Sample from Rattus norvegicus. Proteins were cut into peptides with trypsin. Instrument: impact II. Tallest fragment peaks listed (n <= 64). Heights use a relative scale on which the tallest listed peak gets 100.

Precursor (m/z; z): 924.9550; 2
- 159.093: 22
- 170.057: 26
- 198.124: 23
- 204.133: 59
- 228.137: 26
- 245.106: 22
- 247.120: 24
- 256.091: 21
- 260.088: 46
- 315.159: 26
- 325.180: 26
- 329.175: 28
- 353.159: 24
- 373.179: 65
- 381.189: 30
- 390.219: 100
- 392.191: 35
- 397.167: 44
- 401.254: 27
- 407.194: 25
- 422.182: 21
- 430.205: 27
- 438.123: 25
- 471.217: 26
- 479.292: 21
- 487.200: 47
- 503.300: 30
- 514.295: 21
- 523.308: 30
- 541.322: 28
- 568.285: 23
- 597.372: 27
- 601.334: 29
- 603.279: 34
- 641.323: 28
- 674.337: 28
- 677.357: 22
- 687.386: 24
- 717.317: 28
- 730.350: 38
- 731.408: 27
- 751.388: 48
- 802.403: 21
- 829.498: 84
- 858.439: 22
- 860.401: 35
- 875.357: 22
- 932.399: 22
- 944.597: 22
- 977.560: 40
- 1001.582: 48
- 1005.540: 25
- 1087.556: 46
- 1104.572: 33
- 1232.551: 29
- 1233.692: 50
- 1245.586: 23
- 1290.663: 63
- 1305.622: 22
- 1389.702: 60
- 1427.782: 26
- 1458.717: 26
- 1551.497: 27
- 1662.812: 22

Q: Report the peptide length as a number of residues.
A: 16 residues in total.

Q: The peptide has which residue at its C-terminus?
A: K, lysine.

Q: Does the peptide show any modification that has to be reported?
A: Yes. The peptide carries the following: oxidation on M9.

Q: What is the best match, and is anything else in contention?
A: GLSDGEWQM[Oxidation]VLNIWGK
Confidence: 99%

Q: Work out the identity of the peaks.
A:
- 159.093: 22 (imm(W))
- 170.057: 26 (?)
- 198.124: 23 (?)
- 204.133: 59 (y2)
- 228.137: 26 (?)
- 245.106: 22 (?)
- 247.120: 24 (?)
- 256.091: 21 (?)
- 260.088: 46 (internal SDG)
- 315.159: 26 (?)
- 325.180: 26 (?)
- 329.175: 28 (?)
- 353.159: 24 (?)
- 373.179: 65 (b4)
- 381.189: 30 (?)
- 390.219: 100 (y3)
- 392.191: 35 (?)
- 397.167: 44 (?)
- 401.254: 27 (?)
- 407.194: 25 (?)
- 422.182: 21 (?)
- 430.205: 27 (?)
- 438.123: 25 (?)
- 471.217: 26 (?)
- 479.292: 21 (?)
- 487.200: 47 (?)
- 503.300: 30 (y4)
- 514.295: 21 (?)
- 523.308: 30 (?)
- 541.322: 28 (?)
- 568.285: 23 (?)
- 597.372: 27 (?)
- 601.334: 29 (?)
- 603.279: 34 (?)
- 641.323: 28 (?)
- 674.337: 28 (?)
- 677.357: 22 (?)
- 687.386: 24 (?)
- 717.317: 28 (?)
- 730.350: 38 (y12-NH3++)
- 731.408: 27 (?)
- 751.388: 48 (?)
- 802.403: 21 (?)
- 829.498: 84 (y7)
- 858.439: 22 (?)
- 860.401: 35 (?)
- 875.357: 22 (?)
- 932.399: 22 (?)
- 944.597: 22 (?)
- 977.560: 40 (?)
- 1001.582: 48 (?)
- 1005.540: 25 (?)
- 1087.556: 46 (y9-NH3)
- 1104.572: 33 (y9)
- 1232.551: 29 (b11)
- 1233.692: 50 (?)
- 1245.586: 23 (?)
- 1290.663: 63 (y10)
- 1305.622: 22 (?)
- 1389.702: 60 (?)
- 1427.782: 26 (?)
- 1458.717: 26 (y12-H2O)
- 1551.497: 27 (?)
- 1662.812: 22 (?)

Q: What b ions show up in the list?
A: b4 and b11.